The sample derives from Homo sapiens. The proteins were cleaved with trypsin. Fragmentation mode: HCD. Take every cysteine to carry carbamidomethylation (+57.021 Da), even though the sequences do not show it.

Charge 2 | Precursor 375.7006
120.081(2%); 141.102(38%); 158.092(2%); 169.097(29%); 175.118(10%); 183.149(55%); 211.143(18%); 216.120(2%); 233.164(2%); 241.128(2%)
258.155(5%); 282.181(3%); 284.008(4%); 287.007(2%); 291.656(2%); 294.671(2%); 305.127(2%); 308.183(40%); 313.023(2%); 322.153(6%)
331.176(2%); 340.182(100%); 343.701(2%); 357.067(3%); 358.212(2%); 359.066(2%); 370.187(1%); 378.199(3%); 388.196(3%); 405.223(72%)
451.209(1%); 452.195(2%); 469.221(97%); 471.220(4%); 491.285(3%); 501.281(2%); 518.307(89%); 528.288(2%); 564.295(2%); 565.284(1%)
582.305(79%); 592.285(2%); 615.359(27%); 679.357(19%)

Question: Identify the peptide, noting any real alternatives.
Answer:
1. APIFM(ox)R | almost certain

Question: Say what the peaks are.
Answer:
| m/z | ion |
|---|---|
| 175.118 | y1 |
| 322.153 | y2 |
| 469.221 | y3 |
| 582.305 | y4 |
| 291.656 | y4^2 |
| 679.357 | y5 |
| 340.182 | y5^2 |
| 169.097 | b2 |
| 282.181 | b3 |
| 158.092 | y1-NH3 |
| 258.155 | y2-CH4SO |
| 305.127 | y2-NH3 |
| 405.223 | y3-CH4SO |
| 451.209 | y3-H2O |
| 452.195 | y3-NH3 |
| 518.307 | y4-CH4SO |
| 564.295 | y4-H2O |
| 565.284 | y4-NH3 |
| 615.359 | y5-CH4SO |
| 308.183 | y5-CH4SO^2 |
| 141.102 | a2 |
| 343.701 | prec-CH4SO^2 |
| 183.149 | internal PI-CO |
| 211.143 | internal PI |
| 358.212 | internal PIF |
| 120.081 | imm. F |